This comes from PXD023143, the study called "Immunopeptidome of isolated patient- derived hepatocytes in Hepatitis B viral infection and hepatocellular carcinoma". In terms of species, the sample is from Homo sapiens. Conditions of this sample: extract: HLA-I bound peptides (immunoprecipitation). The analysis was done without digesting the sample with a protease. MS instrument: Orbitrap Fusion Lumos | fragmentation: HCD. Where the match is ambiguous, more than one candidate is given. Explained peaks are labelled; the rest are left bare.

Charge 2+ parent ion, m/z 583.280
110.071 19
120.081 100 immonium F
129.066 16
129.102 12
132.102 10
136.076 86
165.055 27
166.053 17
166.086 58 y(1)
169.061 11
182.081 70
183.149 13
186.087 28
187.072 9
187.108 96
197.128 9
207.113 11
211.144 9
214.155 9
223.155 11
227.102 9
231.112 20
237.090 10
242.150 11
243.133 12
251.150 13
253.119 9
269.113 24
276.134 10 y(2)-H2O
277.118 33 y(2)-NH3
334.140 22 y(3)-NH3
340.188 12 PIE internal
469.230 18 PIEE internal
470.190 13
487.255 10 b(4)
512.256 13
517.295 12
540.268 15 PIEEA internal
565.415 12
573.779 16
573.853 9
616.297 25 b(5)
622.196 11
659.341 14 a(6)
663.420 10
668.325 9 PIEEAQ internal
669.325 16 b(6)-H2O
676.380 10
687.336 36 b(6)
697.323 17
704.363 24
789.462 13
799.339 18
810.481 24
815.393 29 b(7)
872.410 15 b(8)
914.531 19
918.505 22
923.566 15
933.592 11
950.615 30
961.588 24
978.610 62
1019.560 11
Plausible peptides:
  FPIEEAQGQF 0.99
Theoretical neutral mass: 1164.5451 Da
Explained intensity: 30%
Backbone bonds with an ion: 6 of 9
Source protein: Bile acid-CoA:amino acid N-acyltransferase (BAAT, Q14032)
Protein's organism: Homo sapiens
Order not fixed by the main ion series: F1-E4